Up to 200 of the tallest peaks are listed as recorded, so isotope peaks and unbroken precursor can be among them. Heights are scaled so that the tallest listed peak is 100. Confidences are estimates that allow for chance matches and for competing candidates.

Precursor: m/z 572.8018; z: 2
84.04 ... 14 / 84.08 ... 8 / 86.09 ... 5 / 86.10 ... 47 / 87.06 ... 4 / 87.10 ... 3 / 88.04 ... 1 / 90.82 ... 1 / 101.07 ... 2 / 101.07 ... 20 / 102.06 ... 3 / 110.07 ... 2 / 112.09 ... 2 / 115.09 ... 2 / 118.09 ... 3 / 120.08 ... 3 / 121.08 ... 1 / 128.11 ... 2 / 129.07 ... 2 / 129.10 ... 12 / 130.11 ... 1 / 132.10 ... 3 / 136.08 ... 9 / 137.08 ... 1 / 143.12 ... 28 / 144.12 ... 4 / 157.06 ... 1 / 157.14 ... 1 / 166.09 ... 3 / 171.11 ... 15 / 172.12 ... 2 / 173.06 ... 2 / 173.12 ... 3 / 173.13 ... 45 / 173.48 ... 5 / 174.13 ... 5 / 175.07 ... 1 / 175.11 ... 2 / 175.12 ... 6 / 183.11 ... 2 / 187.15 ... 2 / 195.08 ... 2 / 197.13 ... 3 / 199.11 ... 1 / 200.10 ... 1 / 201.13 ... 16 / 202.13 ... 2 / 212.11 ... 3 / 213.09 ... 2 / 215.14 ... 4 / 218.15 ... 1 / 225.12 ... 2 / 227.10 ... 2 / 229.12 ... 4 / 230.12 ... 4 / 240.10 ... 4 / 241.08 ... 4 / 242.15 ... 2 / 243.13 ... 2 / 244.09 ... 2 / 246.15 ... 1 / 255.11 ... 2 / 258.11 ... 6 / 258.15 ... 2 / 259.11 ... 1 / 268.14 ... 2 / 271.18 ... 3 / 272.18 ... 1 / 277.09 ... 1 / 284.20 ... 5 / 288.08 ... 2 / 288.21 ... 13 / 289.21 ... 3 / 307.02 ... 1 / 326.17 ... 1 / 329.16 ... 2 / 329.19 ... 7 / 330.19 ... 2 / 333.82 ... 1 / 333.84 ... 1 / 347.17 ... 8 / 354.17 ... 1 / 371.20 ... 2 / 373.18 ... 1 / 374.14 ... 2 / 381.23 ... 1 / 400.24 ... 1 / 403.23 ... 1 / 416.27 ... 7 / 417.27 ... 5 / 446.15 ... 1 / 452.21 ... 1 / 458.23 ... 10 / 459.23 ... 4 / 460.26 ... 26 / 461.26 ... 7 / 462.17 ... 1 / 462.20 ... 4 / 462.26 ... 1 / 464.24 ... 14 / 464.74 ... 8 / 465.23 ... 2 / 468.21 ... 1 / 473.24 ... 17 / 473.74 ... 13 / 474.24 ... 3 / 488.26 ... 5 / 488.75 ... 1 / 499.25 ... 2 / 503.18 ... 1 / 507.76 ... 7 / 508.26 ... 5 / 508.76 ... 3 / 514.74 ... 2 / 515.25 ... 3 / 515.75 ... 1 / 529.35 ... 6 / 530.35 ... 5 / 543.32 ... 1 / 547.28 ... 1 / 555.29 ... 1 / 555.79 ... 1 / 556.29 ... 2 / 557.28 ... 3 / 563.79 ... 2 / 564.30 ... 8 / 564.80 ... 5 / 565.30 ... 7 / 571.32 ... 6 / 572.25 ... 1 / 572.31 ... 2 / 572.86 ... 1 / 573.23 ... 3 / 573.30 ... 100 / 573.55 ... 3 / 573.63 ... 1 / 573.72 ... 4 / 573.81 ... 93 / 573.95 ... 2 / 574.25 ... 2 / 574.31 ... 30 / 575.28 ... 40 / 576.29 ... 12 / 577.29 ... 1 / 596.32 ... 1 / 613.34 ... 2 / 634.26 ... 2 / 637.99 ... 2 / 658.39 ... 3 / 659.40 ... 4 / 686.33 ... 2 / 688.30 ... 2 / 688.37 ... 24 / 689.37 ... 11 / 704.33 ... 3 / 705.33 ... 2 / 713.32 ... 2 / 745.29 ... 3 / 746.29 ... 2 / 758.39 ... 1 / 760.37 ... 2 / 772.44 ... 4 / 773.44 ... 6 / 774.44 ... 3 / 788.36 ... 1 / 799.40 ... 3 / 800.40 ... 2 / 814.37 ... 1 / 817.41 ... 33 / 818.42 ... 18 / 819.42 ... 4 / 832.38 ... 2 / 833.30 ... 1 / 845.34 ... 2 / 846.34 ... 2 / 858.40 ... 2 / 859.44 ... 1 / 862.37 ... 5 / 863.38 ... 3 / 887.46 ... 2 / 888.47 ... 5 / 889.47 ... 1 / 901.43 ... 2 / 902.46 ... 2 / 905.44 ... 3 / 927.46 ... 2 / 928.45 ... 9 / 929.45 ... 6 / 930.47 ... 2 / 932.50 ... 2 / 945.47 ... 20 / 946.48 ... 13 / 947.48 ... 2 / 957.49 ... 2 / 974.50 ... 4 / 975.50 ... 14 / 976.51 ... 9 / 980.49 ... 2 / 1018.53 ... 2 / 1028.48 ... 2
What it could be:
1. GLSDNEIQRL: high
Modifications: none | Elemental formula: C47H81N15O18 | Calculated monoisotopic mass: 1143.5884 Da | Precursor mass error: +0.6 ppm | Explained intensity: 19% | Precursor neutral mass: 1143.589 Da
Ion assignments: imm. E-H2O (84.04); imm. L/I (86.10); imm. N (87.06); imm. L/I iso1 (87.10); imm. D (88.04); imm. Q (101.07); imm. E (102.06); imm. R-NH3 (112.09); y1 (132.10); a2 (143.12); a2 iso1 (144.12); b2 (171.11); b2 iso1 (172.12); b3 (258.15); y2-NH3 (271.18); y2-NH3 iso1 (272.18); y2 (288.21); y2 iso1 (289.21); internal EIQ (371.20); b4 (373.18); y3 (416.27); y4 (529.35); parent-NH3²⁺ (564.30); parent-NH3²⁺ iso1 (564.80); parent-NH3²⁺ iso2 (565.30); y5 (658.39); y6 (772.44); y7 (887.46); y8 (974.50)

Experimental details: This one is from Homo sapiens. The sample: run type: fraction series; strain: SK-N-MC expressing HLA-A*02:01; material: cells; health: Ewing sarcoma; treatment: interferon gamma; dose: 100 IU/mL; time: 24 h; extract: HLA class I peptides (bb7.2 immunoprecipitation); fraction: 8. There was no protease digestion in this experiment. For these measurements the instrument was Orbitrap Fusion and fragmentation was done by HCD.